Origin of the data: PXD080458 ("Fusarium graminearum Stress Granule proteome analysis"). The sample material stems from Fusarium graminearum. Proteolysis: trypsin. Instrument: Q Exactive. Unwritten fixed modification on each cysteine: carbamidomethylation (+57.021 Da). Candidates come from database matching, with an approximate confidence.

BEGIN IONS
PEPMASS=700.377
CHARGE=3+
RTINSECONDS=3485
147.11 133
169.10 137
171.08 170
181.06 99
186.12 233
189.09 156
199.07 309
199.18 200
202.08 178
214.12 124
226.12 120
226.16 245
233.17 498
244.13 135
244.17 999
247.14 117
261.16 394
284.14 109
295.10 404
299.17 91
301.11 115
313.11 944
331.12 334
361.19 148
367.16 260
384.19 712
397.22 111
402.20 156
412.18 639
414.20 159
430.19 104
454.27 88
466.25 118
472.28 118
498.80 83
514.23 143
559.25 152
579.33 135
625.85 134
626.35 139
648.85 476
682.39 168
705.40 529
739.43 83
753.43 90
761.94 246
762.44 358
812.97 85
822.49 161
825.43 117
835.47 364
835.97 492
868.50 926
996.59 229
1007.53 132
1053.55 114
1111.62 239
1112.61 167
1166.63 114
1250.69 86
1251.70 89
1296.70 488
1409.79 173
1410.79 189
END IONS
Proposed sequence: ESNVFIIGQDKPWIS[Formyl]LPK - fairly confident
PTMs: formylation on S15 | Molecular formula: C98H151N23O28 | Share of listed intensity explained: 74%
Peak identities:
mz,ion
147.11,y1
244.17,y2
472.28,y4
868.50,y7
996.59,y8
498.80,y8 2+
1111.62,y9
1296.70,y11
648.85,y11 2+
1409.79,y12
705.40,y12 2+
761.94,y13 2+
835.47,y14 2+
331.12,b3
430.19,b4
226.16,y2-H2O
454.27,y4-H2O
753.43,y6-H2O
199.07,b2-H2O
313.11,b3-H2O
412.18,b4-H2O
559.25,b5-H2O
189.09,a2
402.20,a4
186.12,int NV-CO
202.08,int SN
214.12,int NV
233.17,int FI-CO
244.13,int DK
247.14,int VF
261.16,int FI
284.14,int PW
299.17,int IGQ
301.11,int GQD
361.19,int NVF
397.22,int PWI
414.20,int IGQD
762.44,y13 2+ 13C
835.97,y14 2+ 13C
1410.79,y12 13C